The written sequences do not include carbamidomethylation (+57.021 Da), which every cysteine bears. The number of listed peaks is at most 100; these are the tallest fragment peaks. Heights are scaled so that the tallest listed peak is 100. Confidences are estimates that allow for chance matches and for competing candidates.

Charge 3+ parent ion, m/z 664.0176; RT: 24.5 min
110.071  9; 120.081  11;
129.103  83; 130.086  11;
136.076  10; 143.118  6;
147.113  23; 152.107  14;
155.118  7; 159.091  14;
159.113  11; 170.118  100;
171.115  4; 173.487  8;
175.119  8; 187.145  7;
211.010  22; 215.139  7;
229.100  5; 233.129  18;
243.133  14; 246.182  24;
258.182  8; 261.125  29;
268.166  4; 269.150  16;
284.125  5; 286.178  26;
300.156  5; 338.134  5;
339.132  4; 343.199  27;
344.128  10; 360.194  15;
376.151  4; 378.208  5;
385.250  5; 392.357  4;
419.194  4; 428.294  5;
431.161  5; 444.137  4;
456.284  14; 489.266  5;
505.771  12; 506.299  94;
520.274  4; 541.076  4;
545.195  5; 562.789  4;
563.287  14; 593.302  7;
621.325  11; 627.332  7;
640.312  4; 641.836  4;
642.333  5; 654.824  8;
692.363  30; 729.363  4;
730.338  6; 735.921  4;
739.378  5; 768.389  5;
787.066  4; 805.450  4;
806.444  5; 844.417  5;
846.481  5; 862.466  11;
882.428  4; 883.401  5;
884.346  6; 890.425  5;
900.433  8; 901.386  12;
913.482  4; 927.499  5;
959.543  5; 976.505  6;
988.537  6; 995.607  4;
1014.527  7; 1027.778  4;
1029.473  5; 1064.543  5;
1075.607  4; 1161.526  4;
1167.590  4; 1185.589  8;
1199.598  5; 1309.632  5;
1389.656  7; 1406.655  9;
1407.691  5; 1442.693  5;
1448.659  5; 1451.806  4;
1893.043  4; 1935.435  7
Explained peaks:
m/z 147.113: y1
m/z 246.182: y2
m/z 506.299: y4
m/z 621.325: y5
m/z 692.363: y6
m/z 805.450: y7
m/z 862.466: y8
m/z 976.505: y9
m/z 1309.632: y12
m/z 1406.655: y13
m/z 286.178: b2
m/z 343.199: b3
m/z 456.284: b4
m/z 927.499: b8
m/z 1014.527: b9
m/z 1185.589: b11
m/z 593.302: b11^2
m/z 129.103: y1-18
m/z 130.086: y1-17
m/z 489.266: y4-17
m/z 1389.656: y13-17
m/z 844.417: y16-17^2
m/z 268.166: b2-18
m/z 269.150: b2-17
m/z 1167.590: b11-18
m/z 258.182: a2
m/z 284.125: internal ADP
m/z 300.156: internal LAD
m/z 344.128: internal PMD
m/z 360.194: internal PYV
m/z 376.151: internal DPY
m/z 431.161: internal PMDS
m/z 136.076: imm. Y
Potential peptides: {"AK(hib)GLKPMDSNGLADPYVK": "high, 90%"}
Elemental formula: C88H144N22O28S | Error: +3.4 ppm | Explained intensity: 48% | Protein match: Rabphilin-3A (Rph3a, P47708) | Order not shown by the fragments: A1-K2, M7-D8, P15-Y16

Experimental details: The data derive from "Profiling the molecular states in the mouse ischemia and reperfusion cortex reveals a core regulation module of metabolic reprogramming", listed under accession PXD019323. The biological material was derived from Mus musculus. Enzyme used for proteolysis: trypsin. The measurements used Q Exactive Plus as the mass spectrometer and HCD for fragmentation.